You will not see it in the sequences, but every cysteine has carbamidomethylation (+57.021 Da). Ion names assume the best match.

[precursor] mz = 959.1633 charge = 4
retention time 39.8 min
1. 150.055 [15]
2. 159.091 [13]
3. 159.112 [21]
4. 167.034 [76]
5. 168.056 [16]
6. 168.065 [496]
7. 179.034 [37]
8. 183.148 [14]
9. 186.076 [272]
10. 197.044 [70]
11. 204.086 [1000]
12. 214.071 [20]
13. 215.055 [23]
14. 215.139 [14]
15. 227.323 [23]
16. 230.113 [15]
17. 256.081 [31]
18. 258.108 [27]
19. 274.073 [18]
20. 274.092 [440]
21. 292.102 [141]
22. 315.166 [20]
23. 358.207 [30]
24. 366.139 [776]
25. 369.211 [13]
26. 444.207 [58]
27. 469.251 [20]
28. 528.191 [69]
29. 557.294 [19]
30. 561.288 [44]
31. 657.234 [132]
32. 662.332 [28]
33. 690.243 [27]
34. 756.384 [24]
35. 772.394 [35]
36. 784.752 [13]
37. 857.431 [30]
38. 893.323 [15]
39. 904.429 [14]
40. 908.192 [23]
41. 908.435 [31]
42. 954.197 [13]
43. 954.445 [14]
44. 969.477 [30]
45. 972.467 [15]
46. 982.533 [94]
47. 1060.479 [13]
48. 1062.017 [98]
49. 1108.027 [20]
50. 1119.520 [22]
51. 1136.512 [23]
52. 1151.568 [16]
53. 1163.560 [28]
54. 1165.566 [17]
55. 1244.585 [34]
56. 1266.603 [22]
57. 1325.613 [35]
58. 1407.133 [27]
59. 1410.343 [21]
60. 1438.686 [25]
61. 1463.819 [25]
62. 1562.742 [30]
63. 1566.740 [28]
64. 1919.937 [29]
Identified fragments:
  204.086 HexNAc
  366.139 HexHexNAc
  168.065 HexNAc-2H2O
  274.092 NeuAc-H2O
  186.076 HexNAc-H2O
  292.102 NeuAc
  657.234 HexHexNAcNeuAc
  1062.017 Y1^2+
  528.191 Hex2HexNAc
  444.207 b4
  1325.613 Y4^2+
  1244.585 Y3^2+
  1562.742 b13
  358.207 y3
  857.431 b8
  1919.937 Y0
  1163.560 Y2^2+
  258.108 internal-QE
  756.384 b7
  159.112 a2
  315.166 b3
  557.294 b5
  1151.568 b10
  230.113 internal-QE-CO
Assignment: SVQEIQATFFYFTPN(HexNAc4Hex5NeuAc1)K (high)
Calculated monoisotopic mass: 3832.6235 Da | Mass error: +0.1 ppm | Bonds covered: 7 of 15 | Precursor neutral mass: 3832.624 Da | Order not shown by the fragments: S1-Q3, Q6-A7, Y11-T13, P14-K16

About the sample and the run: Sample details: material: plasma. Protease: trypsin. Spectra were acquired by HCD fragmentation.